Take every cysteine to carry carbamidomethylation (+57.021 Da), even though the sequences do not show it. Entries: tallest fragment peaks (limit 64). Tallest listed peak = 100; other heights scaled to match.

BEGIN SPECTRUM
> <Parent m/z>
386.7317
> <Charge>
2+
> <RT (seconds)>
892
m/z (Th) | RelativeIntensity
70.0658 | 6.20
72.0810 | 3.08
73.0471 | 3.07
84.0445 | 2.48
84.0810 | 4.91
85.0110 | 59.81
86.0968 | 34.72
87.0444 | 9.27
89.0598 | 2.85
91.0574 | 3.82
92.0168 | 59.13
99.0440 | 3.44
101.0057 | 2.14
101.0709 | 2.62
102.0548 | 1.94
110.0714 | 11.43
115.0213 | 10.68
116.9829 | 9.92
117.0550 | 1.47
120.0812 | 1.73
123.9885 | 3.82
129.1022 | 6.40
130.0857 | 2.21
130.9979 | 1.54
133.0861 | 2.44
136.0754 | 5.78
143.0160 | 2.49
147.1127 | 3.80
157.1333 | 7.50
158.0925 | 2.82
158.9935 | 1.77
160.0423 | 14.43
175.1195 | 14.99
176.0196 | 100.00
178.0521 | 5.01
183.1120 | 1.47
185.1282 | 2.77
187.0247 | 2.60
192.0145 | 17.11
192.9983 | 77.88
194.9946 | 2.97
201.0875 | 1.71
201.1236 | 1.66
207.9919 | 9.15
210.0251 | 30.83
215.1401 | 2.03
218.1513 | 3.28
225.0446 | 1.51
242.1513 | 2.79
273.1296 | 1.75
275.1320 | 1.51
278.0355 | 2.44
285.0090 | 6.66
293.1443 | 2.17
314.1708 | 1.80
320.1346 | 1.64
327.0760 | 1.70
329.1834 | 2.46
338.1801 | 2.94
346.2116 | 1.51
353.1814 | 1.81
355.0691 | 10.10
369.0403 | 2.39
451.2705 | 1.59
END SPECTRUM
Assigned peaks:
y1: 147.1127
y2: 218.1513
y3: 346.2116
b2: 185.1282
b3: 314.1708
y1-H2O: 129.1022
y1-NH3: 130.0857
y2-NH3: 201.1236
y3-NH3: 329.1834
a2: 157.1333
immonium E-H2O: 84.0445
immonium K-NH3: 84.0810
immonium L/I: 86.0968
immonium Q: 101.0709
immonium E: 102.0548
Putative peptide: LAELQAK
Reliability: fairly confident
Competing matches: none
Modified residues: none; Chemical formula: C34H61N9O11; Calculated mass: 771.4491 Da; Precursor mass error: -0.3 ppm; Intensity explained: 13%; Protein: Programmed cell death protein 5 (Pdcd5, P56812); Taxon: Mus musculus; Neutral mass: 771.449 Da; Residues the ladder does not order: L1-A2

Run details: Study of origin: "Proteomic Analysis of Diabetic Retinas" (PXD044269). Derived from Mus musculus. Experimental condition: strain: C57BL/6J; material: retina; extract: global proteome (no glycan enrichment). Cleavage enzyme: trypsin. The mass spectrometer used was LTQ Orbitrap Velos, with HCD as the fragmentation method.